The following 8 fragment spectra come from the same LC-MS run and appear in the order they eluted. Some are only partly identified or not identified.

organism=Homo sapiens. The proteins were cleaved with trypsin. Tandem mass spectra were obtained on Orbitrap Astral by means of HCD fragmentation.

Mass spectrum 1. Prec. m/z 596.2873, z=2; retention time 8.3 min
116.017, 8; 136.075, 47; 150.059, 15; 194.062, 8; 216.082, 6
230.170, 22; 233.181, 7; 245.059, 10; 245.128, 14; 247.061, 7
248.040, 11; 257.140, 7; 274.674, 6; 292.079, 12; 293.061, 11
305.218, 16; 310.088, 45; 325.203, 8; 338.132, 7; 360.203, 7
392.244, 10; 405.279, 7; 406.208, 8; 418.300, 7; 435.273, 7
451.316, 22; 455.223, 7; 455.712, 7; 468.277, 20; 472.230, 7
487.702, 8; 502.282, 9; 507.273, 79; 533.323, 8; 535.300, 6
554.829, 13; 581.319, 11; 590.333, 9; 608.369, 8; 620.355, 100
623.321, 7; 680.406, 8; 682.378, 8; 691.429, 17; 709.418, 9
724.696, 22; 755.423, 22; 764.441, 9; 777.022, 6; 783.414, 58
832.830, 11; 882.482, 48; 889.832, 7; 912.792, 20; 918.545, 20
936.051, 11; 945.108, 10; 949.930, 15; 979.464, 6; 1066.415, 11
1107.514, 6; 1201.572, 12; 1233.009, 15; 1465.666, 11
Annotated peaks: 150.059 = y1 +M, 310.088 = y2 +C(cam), 392.244 = b1 +(tmtpro)-S, 507.273 = b2 +D, 620.355 = b3 +I, 783.414 = b4 +Y, 882.482 = b5 +V, 292.079 = y2-H2O, 755.423 = a4, 136.075 = immonium Y
Best hit: (tmtpro)-SDIYVC(cam)M
Estimated confidence: 99%
Error: -3.0 ppm
Neutral mass: 1190.560 Da

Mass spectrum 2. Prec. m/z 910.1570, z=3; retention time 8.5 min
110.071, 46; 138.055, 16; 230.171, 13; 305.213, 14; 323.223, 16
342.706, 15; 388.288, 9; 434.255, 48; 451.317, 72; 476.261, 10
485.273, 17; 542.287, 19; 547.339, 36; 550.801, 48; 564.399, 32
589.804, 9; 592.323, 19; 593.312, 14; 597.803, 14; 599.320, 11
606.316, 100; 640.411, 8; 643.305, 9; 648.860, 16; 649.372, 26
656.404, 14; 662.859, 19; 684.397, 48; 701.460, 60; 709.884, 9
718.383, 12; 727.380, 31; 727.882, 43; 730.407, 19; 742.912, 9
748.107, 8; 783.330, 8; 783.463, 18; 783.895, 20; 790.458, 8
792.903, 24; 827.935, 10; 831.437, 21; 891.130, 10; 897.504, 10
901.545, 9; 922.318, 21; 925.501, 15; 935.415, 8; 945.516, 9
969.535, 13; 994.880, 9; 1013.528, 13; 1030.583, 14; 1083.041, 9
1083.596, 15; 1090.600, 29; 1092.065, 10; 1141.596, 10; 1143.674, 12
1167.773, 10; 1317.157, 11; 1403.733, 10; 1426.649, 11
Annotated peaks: 451.317 = y1 +K(tmtpro), 564.399 = y2 +L, 701.460 = y3 +H, 901.545 = y5 +AE, 1030.583 = y6 +E, 1143.674 = y7 +L, 1403.733 = y9 +EM, 434.255 = b1 +(tmtpro)-E, 547.339 = b2 +L, 684.397 = b3 +H, 342.706 = b3++, 783.463 = b4 +V, 969.535 = b6 +GE, 485.273 = b6++, 542.287 = b7++ +N, 606.316 = b8++ +Q, 662.859 = b9++ +I, 727.380 = b10++ +E, 792.903 = b11++ +M, 1013.528 = y15-H2O++, 476.261 = b6-H2O++, 597.803 = b8-NH3++, 718.383 = b10-H2O++, 783.895 = b11-H2O++, 656.404 = a3, 110.071 = immonium H, 305.213 = whole tag, 727.882 = b10++ isotope
Best hit: (tmtpro)-ELHVGENQIEMLEAEHLK(tmtpro) picked at isotope +1
Estimated confidence: 99%
Species: Homo sapiens
Neutral mass: 2727.449 Da (M+1 peak)

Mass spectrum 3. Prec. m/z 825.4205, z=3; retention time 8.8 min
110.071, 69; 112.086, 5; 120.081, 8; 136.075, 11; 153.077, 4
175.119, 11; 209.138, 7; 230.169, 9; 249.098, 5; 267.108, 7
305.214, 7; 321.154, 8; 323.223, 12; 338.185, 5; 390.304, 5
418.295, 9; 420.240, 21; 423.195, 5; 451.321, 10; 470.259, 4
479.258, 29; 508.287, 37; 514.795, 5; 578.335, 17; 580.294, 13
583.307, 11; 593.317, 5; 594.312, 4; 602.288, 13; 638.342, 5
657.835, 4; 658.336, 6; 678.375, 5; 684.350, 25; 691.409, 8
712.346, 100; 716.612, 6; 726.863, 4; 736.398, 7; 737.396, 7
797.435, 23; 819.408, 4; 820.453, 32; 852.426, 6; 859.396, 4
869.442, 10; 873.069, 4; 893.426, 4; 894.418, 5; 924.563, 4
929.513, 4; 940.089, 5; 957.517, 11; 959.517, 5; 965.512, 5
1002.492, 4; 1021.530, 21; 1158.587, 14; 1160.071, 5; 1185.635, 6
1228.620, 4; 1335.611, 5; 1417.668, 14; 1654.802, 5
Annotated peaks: 175.119 = y1 +R, 338.185 = y2 +Y, 508.287 = y4 +GI, 736.398 = y6 +ID, 1021.530 = y9 +GLD, 1158.587 = y10 +H, 418.295 = b1 +(tmtpro)-L, 578.335 = b2 +C(cam), 691.409 = b3 +I, 820.453 = b4 +E, 957.517 = b5 +H, 479.258 = b5++, 1185.635 = b7 +VE, 593.317 = b7++, 657.835 = b8++ +E, 321.154 = y2-NH3, 470.259 = b5-H2O++, 1002.492 = b15-H2O++, 390.304 = a1, 929.513 = a5, 249.098 = internal EH-H2O, 267.108 = internal EH, 423.195 = internal HGLD, 110.071 = immonium H, 112.086 = immonium R-NH3, 136.075 = immonium Y, 305.214 = whole tag, 658.336 = b8++ isotope, 737.396 = y6 isotope
Best hit: (tmtpro)-LC(cam)IEHVEEHGLDIDGIYR picked at isotope +2
Estimated confidence: 99%
Species: Homo sapiens
Neutral mass: 2473.240 Da (M+2 peak)

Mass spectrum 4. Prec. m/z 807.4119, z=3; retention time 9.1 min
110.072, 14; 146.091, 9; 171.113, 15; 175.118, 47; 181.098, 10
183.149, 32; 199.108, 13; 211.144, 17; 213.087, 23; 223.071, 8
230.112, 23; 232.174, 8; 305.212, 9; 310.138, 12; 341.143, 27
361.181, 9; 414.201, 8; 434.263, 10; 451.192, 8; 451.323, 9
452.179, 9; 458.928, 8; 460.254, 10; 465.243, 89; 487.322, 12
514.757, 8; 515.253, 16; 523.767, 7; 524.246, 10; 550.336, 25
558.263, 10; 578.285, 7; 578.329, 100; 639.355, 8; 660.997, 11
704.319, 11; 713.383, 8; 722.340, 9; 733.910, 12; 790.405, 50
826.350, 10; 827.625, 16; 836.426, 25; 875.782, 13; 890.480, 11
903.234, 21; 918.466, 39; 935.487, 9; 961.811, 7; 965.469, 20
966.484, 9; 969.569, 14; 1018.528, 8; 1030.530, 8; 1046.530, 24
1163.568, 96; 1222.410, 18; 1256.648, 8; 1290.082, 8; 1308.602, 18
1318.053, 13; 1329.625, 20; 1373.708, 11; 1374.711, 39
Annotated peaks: 175.118 = y1 +R, 361.181 = y3 +AD, 181.098 = y3++, 460.254 = y4 +V, 836.426 = y7 +TFQ, 965.469 = y8 +E, 1163.568 = y10 +PT, 1373.708 = y12 +PI, 465.243 = b1 +(tmtpro)-C(cam), 578.329 = b2 +L, 790.405 = b4 +PD, 918.466 = b5 +Q, 1046.530 = b6 +Q, 1256.648 = b8 +PI, 550.336 = a2, 1018.528 = a6, 171.113 = internal VA, 183.149 = internal LP-CO, 199.108 = internal PT, 211.144 = internal LP, 213.087 = internal PD, 341.143 = internal PDQ, 414.201 = internal QVAD, 305.212 = whole tag, 1374.711 = y12 isotope
Best hit: (tmtpro)-C(cam)LPDQQPIPTETFQVADR picked at isotope +1
Estimated confidence: 99%
Species: Homo sapiens
Neutral mass: 2419.214 Da (M+1 peak)

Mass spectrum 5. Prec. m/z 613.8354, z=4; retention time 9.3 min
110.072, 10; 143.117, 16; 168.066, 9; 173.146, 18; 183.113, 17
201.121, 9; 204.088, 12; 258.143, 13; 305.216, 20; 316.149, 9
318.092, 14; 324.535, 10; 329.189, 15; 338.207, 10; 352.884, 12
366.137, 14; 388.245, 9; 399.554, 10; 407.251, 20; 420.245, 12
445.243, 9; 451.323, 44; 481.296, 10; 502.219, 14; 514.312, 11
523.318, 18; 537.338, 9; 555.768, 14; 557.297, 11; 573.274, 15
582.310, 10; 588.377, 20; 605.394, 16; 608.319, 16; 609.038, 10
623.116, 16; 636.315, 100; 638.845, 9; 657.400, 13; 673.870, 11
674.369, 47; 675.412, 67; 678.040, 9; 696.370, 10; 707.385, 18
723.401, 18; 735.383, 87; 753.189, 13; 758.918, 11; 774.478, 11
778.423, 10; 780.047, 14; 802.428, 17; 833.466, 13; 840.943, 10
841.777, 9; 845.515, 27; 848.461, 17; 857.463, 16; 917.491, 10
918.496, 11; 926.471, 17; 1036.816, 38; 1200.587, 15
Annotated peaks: 451.323 = y1 +K(tmtpro), 588.377 = y2 +H, 675.412 = y3 +S, 338.207 = y3++, 774.478 = y4 +V, 845.515 = y5 +A, 523.318 = y7++ +SL, 673.870 = y10++ +ADD, 723.401 = y11++ +V, 758.918 = y12++ +A, 802.428 = y13++ +S, 678.040 = y17+++, 420.245 = b1 +(tmtpro)-D, 636.315 = b3 +SE, 735.383 = b4 +V, 848.461 = b5 +L, 657.400 = y3-H2O, 514.312 = y7-H2O++, 917.491 = b6-H2O, 608.319 = a3, 707.385 = a4, 183.113 = internal LS-H2O, 201.121 = internal LS, 258.143 = internal SAV, 316.149 = internal SEV, 318.092 = internal DDS, 110.072 = immonium H, 305.216 = whole tag, 674.369 = y10++ isotope, 918.496 = b6-H2O isotope
Best hit: (tmtpro)-DSEVLSAVADDSLAVSHK(tmtpro) picked at isotope +1
Estimated confidence: 99%
Species: Homo sapiens
Neutral mass: 2451.312 Da (M+1 peak)

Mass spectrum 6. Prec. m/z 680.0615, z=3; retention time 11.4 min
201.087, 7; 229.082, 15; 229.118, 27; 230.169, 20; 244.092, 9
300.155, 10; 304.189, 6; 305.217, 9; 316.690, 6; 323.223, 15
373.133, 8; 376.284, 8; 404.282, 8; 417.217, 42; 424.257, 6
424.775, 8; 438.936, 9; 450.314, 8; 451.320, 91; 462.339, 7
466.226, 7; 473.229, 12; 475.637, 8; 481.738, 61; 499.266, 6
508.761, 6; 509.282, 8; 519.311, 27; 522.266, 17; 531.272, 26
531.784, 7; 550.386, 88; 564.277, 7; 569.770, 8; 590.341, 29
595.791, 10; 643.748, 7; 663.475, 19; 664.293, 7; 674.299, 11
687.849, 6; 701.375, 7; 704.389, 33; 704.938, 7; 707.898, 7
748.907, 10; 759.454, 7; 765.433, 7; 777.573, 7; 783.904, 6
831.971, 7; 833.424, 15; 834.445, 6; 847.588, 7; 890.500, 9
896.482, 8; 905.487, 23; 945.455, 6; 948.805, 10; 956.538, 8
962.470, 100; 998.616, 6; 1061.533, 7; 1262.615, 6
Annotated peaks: 451.320 = y1 +K(tmtpro), 550.386 = y2 +V, 663.475 = y3 +I, 847.588 = y5 +AL, 404.282 = b1 +(tmtpro)-V, 519.311 = b2 +D, 590.341 = b3 +A, 704.389 = b4 +N, 833.424 = b5 +E, 962.470 = b6 +E, 1061.533 = b7 +V, 945.455 = b6-NH3, 376.284 = a1, 201.087 = internal EA, 229.118 = internal EV, 244.092 = internal NE, 300.155 = internal VEA, 373.133 = internal NEE
Best hit: (tmtpro)-VDANEEVEALIVK(tmtpro) picked at isotope +1
Estimated confidence: 99%
Species: Homo sapiens
Neutral mass: 2037.163 Da (M+1 peak)

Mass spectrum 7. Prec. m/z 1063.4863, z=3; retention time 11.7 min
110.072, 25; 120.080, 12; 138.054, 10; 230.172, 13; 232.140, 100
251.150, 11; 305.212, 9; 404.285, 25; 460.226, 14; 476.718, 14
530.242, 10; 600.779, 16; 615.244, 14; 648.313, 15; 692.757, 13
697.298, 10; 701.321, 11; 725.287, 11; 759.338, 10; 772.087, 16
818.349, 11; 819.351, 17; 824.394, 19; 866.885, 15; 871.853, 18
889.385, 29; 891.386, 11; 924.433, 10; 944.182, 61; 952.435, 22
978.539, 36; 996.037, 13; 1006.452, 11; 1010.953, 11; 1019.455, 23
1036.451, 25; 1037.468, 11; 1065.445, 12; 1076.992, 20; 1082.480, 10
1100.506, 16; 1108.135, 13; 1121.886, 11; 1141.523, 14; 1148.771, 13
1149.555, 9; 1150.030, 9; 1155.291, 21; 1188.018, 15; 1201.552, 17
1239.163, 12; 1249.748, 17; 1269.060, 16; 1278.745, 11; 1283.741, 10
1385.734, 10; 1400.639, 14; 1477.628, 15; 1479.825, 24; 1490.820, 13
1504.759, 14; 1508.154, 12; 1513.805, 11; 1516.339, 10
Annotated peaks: 232.140 = y2 +GR, 460.226 = y5 +GGN, 818.349 = y8 +WGN(deam), 889.385 = y9 +A, 1036.451 = y10 +F, 1149.555 = y11 +I, 1400.639 = y13 +NH, 404.285 = b1 +(tmtpro)-V, 952.435 = b6, 1019.455 = b16++, 615.244 = y7-NH3, 1010.953 = b16-NH3++, 924.433 = a6, 110.072 = immonium H, 120.080 = immonium F, 305.212 = whole tag, 819.351 = y8 isotope
Best hit: (tmtpro)-VSC(cam)GDEFTIAATDDNHIFAWGN(deam)GGNGR picked at isotope +2
Estimated confidence: 40%
Could also be: (tmtpro)-VSC(cam)GDEFTIAATDDNHIFAWGNGGN(deam)GR picked at isotope +2 (confidence 25%)
Neutral mass: 3187.437 Da (M+2 peak)

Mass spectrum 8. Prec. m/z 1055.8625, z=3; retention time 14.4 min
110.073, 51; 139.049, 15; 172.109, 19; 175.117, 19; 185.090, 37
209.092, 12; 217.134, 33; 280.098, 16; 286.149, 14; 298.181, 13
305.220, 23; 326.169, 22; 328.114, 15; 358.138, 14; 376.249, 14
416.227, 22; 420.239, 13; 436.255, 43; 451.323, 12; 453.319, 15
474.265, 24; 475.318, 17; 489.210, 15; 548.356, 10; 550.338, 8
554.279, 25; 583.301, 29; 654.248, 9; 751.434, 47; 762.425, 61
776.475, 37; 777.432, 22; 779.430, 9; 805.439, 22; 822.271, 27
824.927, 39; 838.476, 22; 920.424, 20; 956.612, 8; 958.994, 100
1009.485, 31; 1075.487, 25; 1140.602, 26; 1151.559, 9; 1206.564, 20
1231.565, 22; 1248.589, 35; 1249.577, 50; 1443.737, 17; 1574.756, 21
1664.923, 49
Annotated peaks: 175.117 = y1 +R, 474.265 = y4 +IGE, 1248.589 = y11, 376.249 = b1 +(tmtpro)-A, 475.318 = b2 +V, 762.425 = b5 +TDA, 1009.485 = b7 +C(cam)S, 286.149 = y2-H2O, 1231.565 = y11-NH3
Best hit: (tmtpro)-AVTDAC(cam)SLQPDIDLLPFGDQTEIGER picked at isotope +1
Estimated confidence: 90%
Species: Homo sapiens
Neutral mass: 3164.566 Da (M+1 peak)